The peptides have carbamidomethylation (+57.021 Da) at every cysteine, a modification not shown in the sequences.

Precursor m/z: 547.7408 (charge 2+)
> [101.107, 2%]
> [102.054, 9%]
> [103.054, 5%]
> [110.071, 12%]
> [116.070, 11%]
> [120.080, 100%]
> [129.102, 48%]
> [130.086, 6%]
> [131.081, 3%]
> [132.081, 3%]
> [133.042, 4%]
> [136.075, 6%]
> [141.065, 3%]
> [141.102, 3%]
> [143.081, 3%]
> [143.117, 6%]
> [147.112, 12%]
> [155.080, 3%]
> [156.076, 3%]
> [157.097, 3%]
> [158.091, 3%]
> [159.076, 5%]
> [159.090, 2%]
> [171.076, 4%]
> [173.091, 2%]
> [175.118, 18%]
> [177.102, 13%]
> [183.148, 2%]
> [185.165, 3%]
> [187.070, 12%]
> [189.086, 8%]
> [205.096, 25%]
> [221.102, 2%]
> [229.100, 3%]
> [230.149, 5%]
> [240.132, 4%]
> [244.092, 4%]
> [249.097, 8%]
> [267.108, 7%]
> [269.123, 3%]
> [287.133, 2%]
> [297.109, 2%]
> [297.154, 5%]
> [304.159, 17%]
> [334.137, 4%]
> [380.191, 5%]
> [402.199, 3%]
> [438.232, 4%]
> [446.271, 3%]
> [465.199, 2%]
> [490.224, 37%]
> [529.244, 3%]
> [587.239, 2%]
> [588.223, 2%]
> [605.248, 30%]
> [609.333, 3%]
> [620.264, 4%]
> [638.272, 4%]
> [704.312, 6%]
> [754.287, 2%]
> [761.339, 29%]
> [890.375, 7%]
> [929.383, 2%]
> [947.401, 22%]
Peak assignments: 175.12 y1+ +R, 304.16 y2+ +E, 704.31 y6+, 761.34 y7+ +G, 890.38 y8+ +E, 947.40 y9+ +G, 205.10 b2+ +FG, 334.14 b3+ +E, 490.22 b5+ +GV, 605.25 b6+ +D, 158.09 y1-NH3+, 287.13 y2-NH3+, 588.22 y5-NH3+, 929.38 y9-H2O+, 465.20 y9-H2O++, 587.24 b6-H2O+, 177.10 a2+, 129.10 internal GV-CO, 157.10 internal GV, 159.08 internal GE-CO, 187.07 internal GE, 244.09 internal GEG, 102.05 imm(E), 120.08 imm(F)
Candidate peptides:
- FGEGVDGEER [high]
Formula: C45H67N13O19 | Theoretical neutral mass: 1093.4676 Da | Precursor error: -0.5 ppm | Bond coverage: 8 of 9 | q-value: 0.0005 | Protein match: Proteasome core particle subunit alpha 5 (DASC09_014000, A0AAV5QGL2) | Position in protein: 123-132 | Measured neutral mass: 1093.467 Da | Stretches of unproven order: G7-E8

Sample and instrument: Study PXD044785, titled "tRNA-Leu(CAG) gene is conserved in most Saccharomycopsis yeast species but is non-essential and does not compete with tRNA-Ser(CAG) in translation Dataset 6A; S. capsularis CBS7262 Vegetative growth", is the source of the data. Organism of origin: Saccharomycopsis capsularis. Recorded for this sample: strain: CBS7262; material: cells; time: vegetative growth, 3 days; medium: YPD agar. The peptides result from digestion with trypsin. Spectra from Q Exactive. Multiply charged fragments may be listed at their singly charged m/z, since the data were charge-deconvoluted.